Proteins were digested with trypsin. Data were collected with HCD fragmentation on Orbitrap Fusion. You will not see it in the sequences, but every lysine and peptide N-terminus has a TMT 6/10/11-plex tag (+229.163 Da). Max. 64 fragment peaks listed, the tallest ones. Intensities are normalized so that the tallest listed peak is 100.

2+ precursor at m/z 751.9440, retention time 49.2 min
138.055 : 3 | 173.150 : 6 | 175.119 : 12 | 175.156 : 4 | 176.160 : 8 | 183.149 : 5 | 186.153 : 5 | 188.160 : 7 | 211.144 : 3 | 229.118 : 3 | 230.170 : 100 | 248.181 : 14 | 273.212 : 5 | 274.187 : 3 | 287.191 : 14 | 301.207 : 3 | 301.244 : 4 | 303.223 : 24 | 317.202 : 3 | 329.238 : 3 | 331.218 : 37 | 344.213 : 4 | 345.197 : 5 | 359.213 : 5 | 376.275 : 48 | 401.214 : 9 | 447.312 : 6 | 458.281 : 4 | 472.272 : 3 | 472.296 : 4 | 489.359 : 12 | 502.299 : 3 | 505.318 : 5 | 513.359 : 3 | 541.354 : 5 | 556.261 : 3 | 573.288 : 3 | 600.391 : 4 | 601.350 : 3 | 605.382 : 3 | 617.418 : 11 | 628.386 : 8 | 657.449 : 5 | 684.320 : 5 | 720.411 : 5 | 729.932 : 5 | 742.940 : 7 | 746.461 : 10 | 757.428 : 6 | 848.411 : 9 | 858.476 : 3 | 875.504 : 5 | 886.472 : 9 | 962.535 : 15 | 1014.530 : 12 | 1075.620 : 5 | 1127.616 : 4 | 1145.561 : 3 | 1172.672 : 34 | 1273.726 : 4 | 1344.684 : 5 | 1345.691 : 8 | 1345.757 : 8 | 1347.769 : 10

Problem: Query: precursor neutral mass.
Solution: It is 1501.873 Da, since (m/z − 1.00728) × 2 gives that value.

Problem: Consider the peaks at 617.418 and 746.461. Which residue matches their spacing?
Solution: Taking the difference yields 129.043, in agreement with glutamate (E), residue mass 129.043.

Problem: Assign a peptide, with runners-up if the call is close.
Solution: TPLSEEQIK
Probability correct: 99%
Other contenders: none

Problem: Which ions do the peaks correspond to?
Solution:
ion	m/z
PL-CO internal	183.149
PL internal	211.144
whole tag	230.170
a1	303.223
b1	331.218
y1	376.275
y2	489.359
a3	513.359
b3	541.354
PLSEE internal	556.261
y3-NH3	600.391
y3	617.418
b4	628.386
PLSEEQ internal	684.320
p-H2O^2	742.940
y4	746.461
b5	757.428
y5-NH3	858.476
y5	875.504
b6	886.472
y6	962.535
b7	1014.530
y7	1075.620
b8	1127.616
y8	1172.672

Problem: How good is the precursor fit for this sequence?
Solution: Calculation gives m/z 751.9452, hence an error of -1.5 ppm.

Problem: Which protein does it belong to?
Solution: GH19680p (salt, Q95SK1), residues 604 to 612.

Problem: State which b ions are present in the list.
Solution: b1, b3, b4, b5, b6, b7 and b8.

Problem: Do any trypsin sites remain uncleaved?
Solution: No, none.